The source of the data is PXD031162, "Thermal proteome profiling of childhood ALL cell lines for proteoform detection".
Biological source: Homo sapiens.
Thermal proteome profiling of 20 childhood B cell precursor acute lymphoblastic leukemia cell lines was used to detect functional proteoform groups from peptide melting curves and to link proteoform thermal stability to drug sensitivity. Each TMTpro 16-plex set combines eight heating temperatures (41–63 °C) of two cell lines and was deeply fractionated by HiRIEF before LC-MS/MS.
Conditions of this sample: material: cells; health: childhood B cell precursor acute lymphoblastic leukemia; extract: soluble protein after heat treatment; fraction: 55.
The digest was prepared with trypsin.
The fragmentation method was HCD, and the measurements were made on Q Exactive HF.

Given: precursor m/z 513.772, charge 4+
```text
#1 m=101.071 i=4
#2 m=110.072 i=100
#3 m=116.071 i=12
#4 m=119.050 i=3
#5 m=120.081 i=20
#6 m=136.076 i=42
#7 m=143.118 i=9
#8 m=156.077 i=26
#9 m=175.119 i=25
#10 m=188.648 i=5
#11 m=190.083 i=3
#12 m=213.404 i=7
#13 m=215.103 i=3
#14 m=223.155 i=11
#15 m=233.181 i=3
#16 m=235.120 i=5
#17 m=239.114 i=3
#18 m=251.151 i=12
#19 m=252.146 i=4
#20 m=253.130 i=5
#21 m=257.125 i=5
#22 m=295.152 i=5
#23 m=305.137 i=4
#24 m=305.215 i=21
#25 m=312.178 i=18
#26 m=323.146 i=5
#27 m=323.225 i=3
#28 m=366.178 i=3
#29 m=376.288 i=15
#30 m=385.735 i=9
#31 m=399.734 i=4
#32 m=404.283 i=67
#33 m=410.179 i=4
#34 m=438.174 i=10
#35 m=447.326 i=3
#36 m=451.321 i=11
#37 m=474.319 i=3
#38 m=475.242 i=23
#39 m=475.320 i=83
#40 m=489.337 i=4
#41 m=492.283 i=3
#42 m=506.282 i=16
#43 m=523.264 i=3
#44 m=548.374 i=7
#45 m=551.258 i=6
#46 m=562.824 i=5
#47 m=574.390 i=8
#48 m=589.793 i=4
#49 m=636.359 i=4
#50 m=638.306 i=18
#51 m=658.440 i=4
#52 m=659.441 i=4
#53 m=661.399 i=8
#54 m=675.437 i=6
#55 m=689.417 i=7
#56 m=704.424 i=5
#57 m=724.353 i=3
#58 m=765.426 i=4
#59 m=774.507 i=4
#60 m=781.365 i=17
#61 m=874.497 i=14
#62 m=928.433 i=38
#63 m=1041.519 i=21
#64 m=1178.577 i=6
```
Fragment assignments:
175.119	y1
312.178	y2
475.242	y3
638.306	y4
781.365	y5
928.433	y6
1041.519	y7
1178.577	y8
589.793	y8^2
404.283	b1
475.320	b2
574.390	b3
689.417	b4
874.497	b6
506.282	b7^2
562.824	b8^2
636.359	b9^2
295.152	y2-NH3
376.288	a1
447.326	a2
215.103	int. VD
223.155	int. HL-CO
251.151	int. HL
323.146	int. GQH
438.174	int. DGQH
101.071	imm(Q)
110.072	imm(H)
120.081	imm(F)
136.076	imm(Y)
305.215	whole tag
ID: (tmtpro)-VAVDGQHLFE(me)YYHR - 90%
Chemical formula: C89[13C]7H139N23[15N]2O25
Intensity explained: 76%
Bond coverage: 12 of 13
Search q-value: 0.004
Measured neutral mass: 2051.059 Da
Residues the ladder does not order: G5-Q6